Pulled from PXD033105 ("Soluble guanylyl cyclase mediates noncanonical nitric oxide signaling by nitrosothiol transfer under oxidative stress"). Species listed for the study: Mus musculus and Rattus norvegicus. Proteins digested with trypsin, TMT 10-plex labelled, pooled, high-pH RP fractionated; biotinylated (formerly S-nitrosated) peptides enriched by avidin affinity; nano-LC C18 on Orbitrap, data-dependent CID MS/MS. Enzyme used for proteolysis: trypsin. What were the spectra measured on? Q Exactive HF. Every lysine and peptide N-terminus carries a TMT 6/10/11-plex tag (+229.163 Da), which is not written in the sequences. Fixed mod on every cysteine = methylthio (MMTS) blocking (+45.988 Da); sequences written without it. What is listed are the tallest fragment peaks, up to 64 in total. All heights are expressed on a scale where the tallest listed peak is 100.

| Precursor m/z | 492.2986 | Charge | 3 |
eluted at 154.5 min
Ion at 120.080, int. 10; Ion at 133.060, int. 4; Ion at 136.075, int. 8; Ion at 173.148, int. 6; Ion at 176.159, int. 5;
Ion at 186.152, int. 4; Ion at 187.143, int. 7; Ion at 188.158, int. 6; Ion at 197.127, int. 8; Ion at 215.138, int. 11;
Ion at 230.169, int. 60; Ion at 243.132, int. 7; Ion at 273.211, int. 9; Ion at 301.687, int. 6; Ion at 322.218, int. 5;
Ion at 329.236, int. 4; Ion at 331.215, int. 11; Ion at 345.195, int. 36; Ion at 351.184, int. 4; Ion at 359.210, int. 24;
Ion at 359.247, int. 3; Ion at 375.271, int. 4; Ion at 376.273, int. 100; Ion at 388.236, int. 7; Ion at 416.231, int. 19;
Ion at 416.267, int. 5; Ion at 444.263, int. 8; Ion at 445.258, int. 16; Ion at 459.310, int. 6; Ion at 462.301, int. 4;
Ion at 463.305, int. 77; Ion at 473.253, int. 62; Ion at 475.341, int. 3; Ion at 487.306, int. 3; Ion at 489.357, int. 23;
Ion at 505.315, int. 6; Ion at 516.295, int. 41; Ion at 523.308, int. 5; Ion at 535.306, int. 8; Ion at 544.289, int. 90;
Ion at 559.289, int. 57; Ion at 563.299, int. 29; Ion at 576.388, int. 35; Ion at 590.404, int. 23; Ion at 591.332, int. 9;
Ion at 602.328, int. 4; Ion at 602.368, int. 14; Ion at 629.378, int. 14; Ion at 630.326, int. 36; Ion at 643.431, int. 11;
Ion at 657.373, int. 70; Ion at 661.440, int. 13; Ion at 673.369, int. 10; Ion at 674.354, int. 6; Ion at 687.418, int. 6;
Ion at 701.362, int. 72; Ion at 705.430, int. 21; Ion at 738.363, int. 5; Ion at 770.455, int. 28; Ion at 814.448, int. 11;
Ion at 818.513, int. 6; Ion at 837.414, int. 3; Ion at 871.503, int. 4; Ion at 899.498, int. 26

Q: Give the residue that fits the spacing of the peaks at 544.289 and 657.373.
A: Taking the difference yields 113.084, in agreement with leucine or isoleucine (L/I), residue mass 113.084.

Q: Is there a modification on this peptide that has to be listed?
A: No reportable modification.

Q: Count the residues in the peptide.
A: A total of 9 residues.

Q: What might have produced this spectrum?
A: ENALLELSK
Chance of being right: 0.99

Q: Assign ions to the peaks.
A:
376.273: y1
463.305: y2
576.388: y3
705.430: y4
818.513: y5
359.210: b1
473.253: b2
544.289: b3
657.373: b4
770.455: b5
899.498: b6
359.247: y1-17
687.418: y4-18
331.215: a1
445.258: a2
516.295: a3
629.378: a4
871.503: a6
215.138: int(LE-28)
243.132: int(LE)
230.169: cleaved tag